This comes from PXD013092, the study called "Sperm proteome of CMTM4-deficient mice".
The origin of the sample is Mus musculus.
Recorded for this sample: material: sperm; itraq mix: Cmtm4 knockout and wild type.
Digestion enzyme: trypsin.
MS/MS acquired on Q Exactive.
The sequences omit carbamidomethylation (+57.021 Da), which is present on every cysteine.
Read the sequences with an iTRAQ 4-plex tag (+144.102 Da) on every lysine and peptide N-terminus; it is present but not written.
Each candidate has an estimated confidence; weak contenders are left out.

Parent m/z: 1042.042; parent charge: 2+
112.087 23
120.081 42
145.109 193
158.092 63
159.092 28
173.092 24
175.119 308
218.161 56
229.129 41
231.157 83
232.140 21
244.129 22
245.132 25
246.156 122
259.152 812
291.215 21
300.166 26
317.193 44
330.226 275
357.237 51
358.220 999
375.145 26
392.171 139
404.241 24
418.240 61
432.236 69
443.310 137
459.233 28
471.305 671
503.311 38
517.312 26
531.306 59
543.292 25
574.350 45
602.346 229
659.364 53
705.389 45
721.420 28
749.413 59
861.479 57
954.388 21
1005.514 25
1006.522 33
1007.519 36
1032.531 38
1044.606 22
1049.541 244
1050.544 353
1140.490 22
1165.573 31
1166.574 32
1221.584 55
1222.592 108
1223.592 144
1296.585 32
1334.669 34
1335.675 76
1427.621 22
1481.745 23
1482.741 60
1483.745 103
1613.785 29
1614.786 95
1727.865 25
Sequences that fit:
#1 NVIMFLGDGMGVSTVTAAR (0.99)
Mods: only the fixed ones; Intensity explained: 71%; Cleavages seen: 14 of 18; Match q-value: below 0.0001
Matched peaks:
ion	m/z
y1	175.119
y2	246.156
y3	317.193
y4	418.240
y5	517.312
y7	705.389
y9	861.479
y11	1049.541
y13	1221.584
y14	1334.669
y15	1481.745
b1	259.152
b2	358.220
b3	471.305
b4	602.346
b5	749.413
y1-NH3	158.092
y2-NH3	229.129
y3-NH3	300.166
a1	231.157
a2	330.226
a3	443.310
a4	574.350
a5	721.420
internal TA	173.092
internal GVS	244.129
internal IM	245.132
Imm-R-NH3	112.087
Imm-F	120.081
whole tag	145.109